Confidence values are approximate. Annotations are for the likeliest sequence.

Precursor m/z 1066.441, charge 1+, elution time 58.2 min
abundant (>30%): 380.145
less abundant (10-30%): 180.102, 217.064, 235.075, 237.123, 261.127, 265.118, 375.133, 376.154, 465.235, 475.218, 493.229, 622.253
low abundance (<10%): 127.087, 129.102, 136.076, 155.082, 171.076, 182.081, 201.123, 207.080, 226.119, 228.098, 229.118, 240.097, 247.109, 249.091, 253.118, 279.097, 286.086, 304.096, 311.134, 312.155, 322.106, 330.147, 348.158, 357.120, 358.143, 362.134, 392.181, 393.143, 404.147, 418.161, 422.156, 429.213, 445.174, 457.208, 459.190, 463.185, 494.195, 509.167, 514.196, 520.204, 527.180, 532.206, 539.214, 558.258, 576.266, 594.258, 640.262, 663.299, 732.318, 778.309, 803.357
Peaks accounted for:
ion	m/z
y1	182.08
y2	253.12
b2	265.12
b3	380.15
b4	493.23
b5	640.26
b4-H2O	475.22
b5-CH4SO	576.27
b5-H2O	622.25
b6-CH4SO	663.30
a2	237.12
a4	465.24
int. M[+15.9949]SS-H2O	304.10
int. M[+15.9949]SS	322.11
int. LM[+15.9949]S-H2O	330.15
int. LM[+15.9949]S	348.16
int. DLM[+15.9949]	376.15
int. YDL	392.18
int. M[+15.9949]SSA	393.14
int. DLM[+15.9949]S	463.19
int. YDLM[+15.9949]	539.21
imm Y	136.08
Candidates:
* TYDLM[+15.9949]SSAY, high
Mods: oxidation on M5
Calculated monoisotopic mass: 1065.4325 Da
Cleavages seen: 6 of 8
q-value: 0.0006
Protein match: Perilipin-2 (PLIN2, Q99541)
Residues whose order the peaks leave open: T1-Y2

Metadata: In terms of species, the sample is from Homo sapiens. Experimental condition: extract: HLA-I bound peptides (immunoprecipitation). Proteolytic digestion was not part of the sample preparation. Instrument: Orbitrap Fusion Lumos, HCD.